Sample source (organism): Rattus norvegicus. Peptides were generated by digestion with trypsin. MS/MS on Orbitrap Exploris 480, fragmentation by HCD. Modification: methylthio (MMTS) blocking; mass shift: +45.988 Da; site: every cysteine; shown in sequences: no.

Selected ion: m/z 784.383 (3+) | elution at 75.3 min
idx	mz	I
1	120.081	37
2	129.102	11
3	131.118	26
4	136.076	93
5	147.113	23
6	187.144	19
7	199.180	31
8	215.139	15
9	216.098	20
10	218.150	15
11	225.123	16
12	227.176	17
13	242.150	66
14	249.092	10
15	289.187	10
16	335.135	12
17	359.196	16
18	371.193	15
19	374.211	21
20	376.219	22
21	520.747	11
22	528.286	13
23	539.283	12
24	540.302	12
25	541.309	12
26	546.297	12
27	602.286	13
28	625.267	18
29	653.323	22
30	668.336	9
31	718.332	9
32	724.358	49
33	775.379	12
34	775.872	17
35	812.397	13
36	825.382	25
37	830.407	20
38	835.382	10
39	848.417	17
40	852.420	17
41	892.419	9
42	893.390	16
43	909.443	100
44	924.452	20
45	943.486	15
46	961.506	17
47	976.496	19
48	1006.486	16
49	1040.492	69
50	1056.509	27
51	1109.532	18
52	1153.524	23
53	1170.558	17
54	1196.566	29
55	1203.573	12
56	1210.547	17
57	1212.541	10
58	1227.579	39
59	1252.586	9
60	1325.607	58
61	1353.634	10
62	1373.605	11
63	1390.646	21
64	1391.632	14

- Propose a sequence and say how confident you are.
  #1 IIM(+15.99)TASASGIYGNFGQANYSAAK (prob. 99%)

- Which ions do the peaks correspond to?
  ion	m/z
immonium F	120.081
y1-18	129.102
immonium Y	136.076
y1	147.113
a2	199.180
internal-ASG	216.098
y2	218.150
b2	227.176
internal-M(+15.99)T	249.092
y3	289.187
internal-YGN	335.135
y4-17	359.196
b3	374.211
y4	376.219
b5-18	528.286
y5	539.283
b5	546.297
y6	653.323
y7	724.358
b9-18	830.407
b9	848.417
y8	852.420
y9-17	892.419
y9	909.443
b10-18	943.486
b10	961.506
y10	1056.509
y11-17	1153.524
y11	1170.558
y12-17	1210.547
y12	1227.579
y13-17	1373.605
y13	1390.646

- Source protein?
  Peroxisomal multifunctional enzyme type 2 (Hsd17b4, P97852), residues 146 to 168.

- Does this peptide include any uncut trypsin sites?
  None were missed.

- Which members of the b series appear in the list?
  b2, b3, b5, b9 and b10.

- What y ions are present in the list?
  y1, y2, y3, y4, y5, y6, y7, y8, y9, y10, y11, y12 and y13.